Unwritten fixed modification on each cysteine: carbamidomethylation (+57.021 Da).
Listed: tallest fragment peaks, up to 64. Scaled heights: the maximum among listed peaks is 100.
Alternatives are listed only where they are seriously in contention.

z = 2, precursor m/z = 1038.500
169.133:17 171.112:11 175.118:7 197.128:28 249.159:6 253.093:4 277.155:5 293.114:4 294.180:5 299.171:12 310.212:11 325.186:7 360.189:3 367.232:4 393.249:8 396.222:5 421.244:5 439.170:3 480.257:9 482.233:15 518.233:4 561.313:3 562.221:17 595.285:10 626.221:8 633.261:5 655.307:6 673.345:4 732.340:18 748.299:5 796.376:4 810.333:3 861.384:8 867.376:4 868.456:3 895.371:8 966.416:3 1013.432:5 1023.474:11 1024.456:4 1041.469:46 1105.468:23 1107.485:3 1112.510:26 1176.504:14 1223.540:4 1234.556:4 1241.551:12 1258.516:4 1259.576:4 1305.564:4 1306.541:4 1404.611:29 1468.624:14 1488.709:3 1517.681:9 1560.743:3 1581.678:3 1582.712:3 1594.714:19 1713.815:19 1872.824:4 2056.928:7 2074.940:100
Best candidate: GIQPVIYEAPM(+15.99)EHDWFK, near certain
Modified residues: oxidation on M11
Molecular formula: C97H138N22O27S
Calculated monoisotopic mass: 2074.9822 Da
Share of listed intensity explained: 45%
From protein: Pyruvate kinase C-terminal domain-containing protein (g.25097, A0A1B6ENR2)
Observed mass: 2074.985 Da
Stretches of unproven order: G1-I2, P10-M11, F16-K17
Fragment ions:
169.133 17 none
171.112 11 b2
175.118 7 none
197.128 28 none
249.159 6 none
253.093 4 none
277.155 5 y2-17
293.114 4 none
294.180 5 y2
299.171 12 b3
310.212 11 int. PVI
325.186 7 int. QPV
360.189 3 none
367.232 4 none
393.249 8 none
396.222 5 b4
421.244 5 none
439.170 3 int. HDW
480.257 9 y3
482.233 15 none
518.233 4 none
561.313 3 none
562.221 17 none
595.285 10 y4
626.221 8 int. PM(+15.99)EHD
633.261 5 none
655.307 6 none
673.345 4 none
732.340 18 y5
748.299 5 none
796.376 4 none
810.333 3 none
861.384 8 y6
867.376 4 none
868.456 3 none
895.371 8 none
966.416 3 none
1013.432 5 none
1023.474 11 none
1024.456 4 none
1041.469 46 y8-64
1105.468 23 y8
1107.485 3 none
1112.510 26 y9-64
1176.504 14 y9
1223.540 4 none
1234.556 4 none
1241.551 12 y10-64
1258.516 4 none
1259.576 4 none
1305.564 4 y10
1306.541 4 none
1404.611 29 y11-64
1468.624 14 y11
1488.709 3 none
1517.681 9 none
1560.743 3 none
1581.678 3 y12
1582.712 3 none
1594.714 19 none
1713.815 19 y14-64
1872.824 4 none
2056.928 7 none
2074.940 100 none

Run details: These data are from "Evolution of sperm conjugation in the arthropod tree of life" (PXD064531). Sample conditions: organism: Cuerna striata; material: spermatostyles (pooled from several males); extract: SDS-PAGE gel slice, in-gel tryptic digest; fraction: gel slice 3. The peptides come from proteins digested with trypsin. Spectrometer: Orbitrap Fusion Lumos.